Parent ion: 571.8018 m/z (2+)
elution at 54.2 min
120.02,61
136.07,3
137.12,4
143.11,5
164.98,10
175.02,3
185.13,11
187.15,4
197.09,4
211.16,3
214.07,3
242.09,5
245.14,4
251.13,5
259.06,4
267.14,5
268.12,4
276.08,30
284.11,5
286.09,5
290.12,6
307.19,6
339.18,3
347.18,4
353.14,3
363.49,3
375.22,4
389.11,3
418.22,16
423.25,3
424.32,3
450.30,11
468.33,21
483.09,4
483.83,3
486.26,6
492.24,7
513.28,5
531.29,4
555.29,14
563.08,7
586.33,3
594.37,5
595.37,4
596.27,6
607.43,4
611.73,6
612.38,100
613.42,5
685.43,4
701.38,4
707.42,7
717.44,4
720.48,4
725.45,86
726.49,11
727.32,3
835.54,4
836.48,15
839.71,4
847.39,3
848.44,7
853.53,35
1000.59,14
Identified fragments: 185.13: y1, 468.33: y3, 555.29: y4, 612.38: y5, 725.45: y6, 853.53: y7, 1000.59: y8, 143.11: b2, 290.12: b3, 418.22: b4, 531.29: b5, 450.30: y3-H2O, 594.37: y5-H2O, 707.42: y6-H2O, 835.54: y7-H2O, 836.48: y7-NH3, 513.28: b5-H2O, 120.02: Imm-F, 613.42: y5 13C, 726.49: y6 13C
Best hit: AAFQLGSPWR(+10.01)
Est. probability: 99%
Also possible: -
Formula: C47[13C]6H77N11[15N]4O13 | Monoisotopic mass: 1141.5908 Da | Cleavages seen: 7 of 9 | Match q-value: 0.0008 | Precursor neutral mass: 1141.589 Da | Order taken from the database: P8-W9

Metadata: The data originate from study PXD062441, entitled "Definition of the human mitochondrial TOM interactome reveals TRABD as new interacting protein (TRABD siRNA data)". Species sampled: Homo sapiens. Recorded for this sample: strain: HEK293 Flp-In T-REx; material: whole cell lysate; medium: SILAC DMEM high glucose with 10% dialyzed FBS; time: 72 h after siRNA transfection; silac mix: TRABD siRNA versus non-targeting siRNA. The peptides come from proteins digested with trypsin. Fragmentation by HCD; spectra measured on Orbitrap Ascend. Fragments were measured at unit resolution, so match them within 0.5 m/z.